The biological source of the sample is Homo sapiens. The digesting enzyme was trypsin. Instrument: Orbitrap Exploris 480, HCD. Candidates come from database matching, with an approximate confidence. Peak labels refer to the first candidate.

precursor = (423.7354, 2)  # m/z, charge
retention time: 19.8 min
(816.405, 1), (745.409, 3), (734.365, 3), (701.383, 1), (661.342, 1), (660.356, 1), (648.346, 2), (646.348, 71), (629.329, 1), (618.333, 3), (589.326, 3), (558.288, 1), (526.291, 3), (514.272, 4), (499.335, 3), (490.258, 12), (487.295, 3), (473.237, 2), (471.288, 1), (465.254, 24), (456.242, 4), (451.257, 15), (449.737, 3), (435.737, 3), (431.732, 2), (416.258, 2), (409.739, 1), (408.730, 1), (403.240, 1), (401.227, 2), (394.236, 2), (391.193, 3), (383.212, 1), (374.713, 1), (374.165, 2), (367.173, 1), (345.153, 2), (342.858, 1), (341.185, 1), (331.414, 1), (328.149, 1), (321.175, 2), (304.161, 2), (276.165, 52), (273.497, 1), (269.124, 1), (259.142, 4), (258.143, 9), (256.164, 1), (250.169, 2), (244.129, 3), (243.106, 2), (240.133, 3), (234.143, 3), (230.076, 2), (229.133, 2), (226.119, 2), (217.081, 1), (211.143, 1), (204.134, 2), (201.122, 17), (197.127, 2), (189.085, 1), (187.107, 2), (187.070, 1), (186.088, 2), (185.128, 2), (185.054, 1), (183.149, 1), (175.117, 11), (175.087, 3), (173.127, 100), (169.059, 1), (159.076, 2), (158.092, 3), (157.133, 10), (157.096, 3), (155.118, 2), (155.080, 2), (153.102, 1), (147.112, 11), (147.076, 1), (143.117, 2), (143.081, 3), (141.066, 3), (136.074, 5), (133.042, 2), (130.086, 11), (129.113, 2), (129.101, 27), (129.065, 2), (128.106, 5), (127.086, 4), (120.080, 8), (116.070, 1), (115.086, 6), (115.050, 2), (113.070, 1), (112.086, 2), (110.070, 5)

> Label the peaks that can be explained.
* 112.086 = Imm-R-NH3
* 129.101 = VG-CO internal
* 129.113 = Imm-R
* 157.096 = VG internal
* 158.092 = y(1)-NH3
* 173.127 = a(2)
* 175.117 = y(1)
* 189.085 = DT-CO internal
* 201.122 = b(2)
* 217.081 = DT internal
* 240.133 = b(3)-H2O
* 256.164 = VGV internal
* 258.143 = b(3)
* 259.142 = y(2)-NH3
* 276.165 = y(2)
* 374.165 = y(3)-NH3
* 391.193 = y(3)
* 473.237 = y(4)-NH3
* 490.258 = y(4)
* 589.326 = y(5)
* 646.348 = y(6)
* 745.409 = y(7)

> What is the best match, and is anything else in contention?
TVGVVDTR (confidence 99%)

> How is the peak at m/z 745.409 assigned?
The m/z 745.409 peak is y(7), meaning the last 7 residues (VGVVDTR), charge 1+.